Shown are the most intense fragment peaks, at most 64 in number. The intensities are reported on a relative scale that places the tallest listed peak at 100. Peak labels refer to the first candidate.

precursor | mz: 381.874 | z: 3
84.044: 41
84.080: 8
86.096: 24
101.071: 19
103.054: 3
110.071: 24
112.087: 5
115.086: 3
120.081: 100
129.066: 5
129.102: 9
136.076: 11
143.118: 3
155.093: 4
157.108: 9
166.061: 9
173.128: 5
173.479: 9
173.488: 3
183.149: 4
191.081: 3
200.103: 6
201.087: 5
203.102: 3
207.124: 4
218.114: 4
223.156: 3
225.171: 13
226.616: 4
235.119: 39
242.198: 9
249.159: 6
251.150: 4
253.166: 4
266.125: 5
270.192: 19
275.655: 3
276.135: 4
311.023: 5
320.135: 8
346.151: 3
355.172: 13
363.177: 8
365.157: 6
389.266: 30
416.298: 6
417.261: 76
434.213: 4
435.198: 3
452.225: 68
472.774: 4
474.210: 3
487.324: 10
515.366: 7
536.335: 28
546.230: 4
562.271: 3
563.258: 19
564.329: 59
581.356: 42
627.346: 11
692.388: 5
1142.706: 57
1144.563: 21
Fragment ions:
218.114: y(2)
355.172: y(3)
452.225: y(4)
226.616: y(4)^2
270.192: b(2)
417.261: b(3)
564.329: b(4)
692.388: b(5)
200.103: y(2)-H2O
201.087: y(2)-NH3
434.213: y(4)-H2O
435.198: y(4)-NH3
563.258: y(5)-NH3
253.166: b(2)-NH3
242.198: a(2)
389.266: a(3)
536.335: a(4)
207.124: internal PH-CO
235.119: internal PH
266.125: internal HQ
276.135: internal FQ
363.177: internal QPH
84.044: Q-NH3 immonium
86.096: L/I immonium
101.071: Q immonium
110.071: H immonium
112.087: R-NH3 immonium
120.081: F immonium
Best match: RLFFQPHQA
Confidence: almost certain
PTMs: none; Formula: C54H78N16O12; Monoisotopic mass: 1142.5985 Da; Share of listed intensity explained: 67%; Cleavages seen: 6 of 8; Source protein: Ubiquitin-like modifier-activating enzyme 5 (UBA5, Q9GZZ9); Residues: 115-123; Neutral mass: 1142.600 Da; Order not fixed by the main ion series: R1-L2, Q8-A9

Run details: The sample was prepared from Homo sapiens. Sample details: run type: fraction series; strain: SK-N-MC expressing HLA-A*02:01; material: cells; health: Ewing sarcoma; treatment: untreated; extract: HLA class I peptides (bb7.2 immunoprecipitation); fraction: 10. Protease digestion: not performed. For these measurements the instrument was Orbitrap Fusion.